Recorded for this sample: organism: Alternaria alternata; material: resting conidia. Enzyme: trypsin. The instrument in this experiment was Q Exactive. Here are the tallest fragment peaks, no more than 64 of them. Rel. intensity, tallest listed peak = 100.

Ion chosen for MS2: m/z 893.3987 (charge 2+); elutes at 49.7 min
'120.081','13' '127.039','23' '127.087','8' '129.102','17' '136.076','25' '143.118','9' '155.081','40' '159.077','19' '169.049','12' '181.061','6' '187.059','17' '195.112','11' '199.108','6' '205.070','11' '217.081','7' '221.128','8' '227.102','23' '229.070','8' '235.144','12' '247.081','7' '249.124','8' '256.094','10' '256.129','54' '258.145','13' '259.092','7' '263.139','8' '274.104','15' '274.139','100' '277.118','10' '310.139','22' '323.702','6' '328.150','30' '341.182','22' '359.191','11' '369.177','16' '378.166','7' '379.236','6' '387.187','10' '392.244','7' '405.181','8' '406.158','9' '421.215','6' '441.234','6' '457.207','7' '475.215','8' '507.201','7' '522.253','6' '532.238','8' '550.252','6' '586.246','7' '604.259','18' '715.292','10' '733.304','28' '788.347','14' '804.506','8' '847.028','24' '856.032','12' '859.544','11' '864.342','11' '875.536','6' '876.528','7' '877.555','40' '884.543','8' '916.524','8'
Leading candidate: ESGIYVPETFEEMPGT
Confidence: strong, 90%
Molecular formula: C79H116N16O29S
Calculated mass: 1784.7815 Da
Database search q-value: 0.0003
Source protein: ATP citrate synthase (AA0117_g248, A0A177DSC4)
Protein positions: 331-346
Precursor neutral mass: 1784.783 Da
Specificity: one end was not made by the enzyme
Interpreted peaks:
| m/z | ion |
|---|---|
| 120.081 | imm. F |
| 136.076 | imm. Y |
| 159.077 | y2-H2O |
| 217.081 | b2 |
| 256.094 | b3-H2O |
| 256.129 | y3-H2O |
| 258.145 | internal-SGI |
| 274.104 | b3 |
| 274.139 | y3 |
| 310.139 | internal-PET-H2O |
| 328.150 | internal-PET |
| 359.191 | a4 |
| 369.177 | b4-H2O |
| 378.166 | internal-ETF |
| 387.187 | b4 |
| 405.181 | y4 |
| 406.158 | internal-FEE |
| 522.253 | a5 |
| 532.238 | b5-H2O |
| 550.252 | b5 |
| 604.259 | internal-PETFE |
| 733.304 | internal-PETFEE |